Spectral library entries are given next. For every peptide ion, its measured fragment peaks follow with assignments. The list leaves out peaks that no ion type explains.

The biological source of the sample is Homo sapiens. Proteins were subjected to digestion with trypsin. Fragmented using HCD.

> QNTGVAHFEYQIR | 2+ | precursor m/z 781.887
{101.0712, 256} <a1>
{110.0714, 600} <imm. H>
{120.0809, 181} <imm. F>
{136.0757, 145} <imm. Y>
{175.1189, 459} <y1>
{209.1035, 184} <internal-AH>
{225.0983, 231} <b2-H2O>
{226.0821, 227} <b2-NH3>
{243.1089, 273} <b2>
{327.1293, 131} <b3-NH3>
{383.1664, 153} <b4-H2O>
{384.1506, 474} <b4-NH3>
{401.1776, 115} <b4>
{482.2364, 151} <b5-H2O>
{483.2202, 218} <b5-NH3>
{496.7508, 317} <y7²⁺>
{532.2703, 191} <y8²⁺>
{579.3245, 400} <y4>
{610.3171, 113} <y10²⁺>
{660.8373, 173} <y11²⁺>
{691.3181, 181} <b7-NH3>
{708.3653, 435} <y5>
{772.8842, 536} <precursor-H2O²⁺>
{773.3795, 1000} <precursor-NH3²⁺>
{855.4349, 869} <y6>
{992.4955, 815} <y7>
{1063.5320, 900} <y8>
{1219.6212, 245} <y10>
{1320.6678, 190} <y11>
ID confidence: 99%

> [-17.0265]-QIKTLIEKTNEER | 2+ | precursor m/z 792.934
{175.1190, 182} <y1>
{304.1614, 319} <y2>
{436.2535, 138} <b4-H2O>
{454.2650, 433} <b4>
{549.3379, 137} <b5-H2O>
{567.3491, 199} <b5>
{648.2898, 345} <y5>
{759.3610, 109} <y6-NH3>
{776.3835, 454} <y6>
{783.9302, 165} <precursor-H2O²⁺>
{905.4345, 1000} <y7>
{1018.5190, 641} <y8>
{1131.5919, 493} <y9>
{1232.6445, 173} <y10>
ID confidence: 99%

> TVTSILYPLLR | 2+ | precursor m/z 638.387
{161.0912, 18} <internal-TS-CO>
{171.0756, 43} <internal-TS-H2O>
{173.1280, 1000} <a2>
{175.1182, 130} <y1>
{189.0864, 41} <internal-TS>
{199.1794, 35} <internal-IL-CO>
{201.1227, 538} <b2>
{211.1434, 20} <internal-PL>
{227.1745, 20} <internal-IL>
{284.1594, 157} <b3-H2O>
{302.1707, 184} <b3>
{371.1917, 155} <b4-H2O>
{389.2018, 47} <b4>
{415.2540, 37} <internal-TSIL>
{481.3125, 43} <y4-NH3>
{484.2738, 76} <b5-H2O>
{498.3391, 368} <y4>
{661.4014, 511} <y5>
{774.4839, 659} <y6>
{887.5685, 142} <y7>
{974.5999, 189} <y8>
{1075.6475, 396} <y9>
ID confidence: 99%

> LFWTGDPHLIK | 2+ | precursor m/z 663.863
{110.0711, 164} <imm. H>
{120.0805, 787} <imm. F>
{129.1018, 185} <y1-H2O>
{130.0857, 103} <y1-NH3>
{147.1121, 214} <y1>
{159.0911, 1000} <imm. W>
{233.1638, 878} <a2>
{235.1188, 267} <internal-PH>
{260.1389, 95} <internal-WT-CO>
{260.1956, 92} <y2>
{261.1589, 272} <b2>
{288.1335, 100} <internal-WT>
{306.1581, 78} <internal-FW-CO>
{334.1526, 86} <internal-FW>
{348.2012, 97} <internal-PHL>
{373.2791, 70} <y3>
{447.2369, 46} <b3>
{460.1819, 53} <internal-WTGD>
{461.2850, 78} <internal-PHLI>
{533.7880, 96} <y9²⁺>
{607.3901, 909} <y5>
{779.4391, 302} <y7>
{880.4861, 465} <y8>
{1066.5670, 320} <y9>
ID confidence: 99%

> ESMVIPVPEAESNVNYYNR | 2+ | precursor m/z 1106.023
{199.0712, 42} <b2-H2O>
{217.0811, 33} <b2>
{227.1020, 30} <internal-PE>
{298.1391, 30} <internal-PEA>
{318.1479, 60} <internal-SMV>
{330.1111, 219} <b3-H2O>
{348.1212, 282} <b3>
{419.1943, 99} <a4>
{429.1790, 116} <b4-H2O>
{447.1897, 349} <b4>
{452.2231, 39} <y3>
{532.2803, 51} <a5>
{542.2603, 49} <b5-H2O>
{560.2743, 76} <b5>
{615.2935, 28} <y4>
{728.3246, 251} <y12²⁺>
{826.3818, 53} <y14²⁺>
{882.9330, 39} <y15²⁺>
{1029.4800, 59} <y8>
{1158.5134, 28} <y9>
{1159.5187, 31} <y9+i>
{1229.5529, 74} <y10>
{1455.6473, 504} <y12>
{1634.7531, 47} <y14-NH3>
{1651.7706, 1000} <y14>
{1764.8461, 66} <y15>
ID confidence: 99%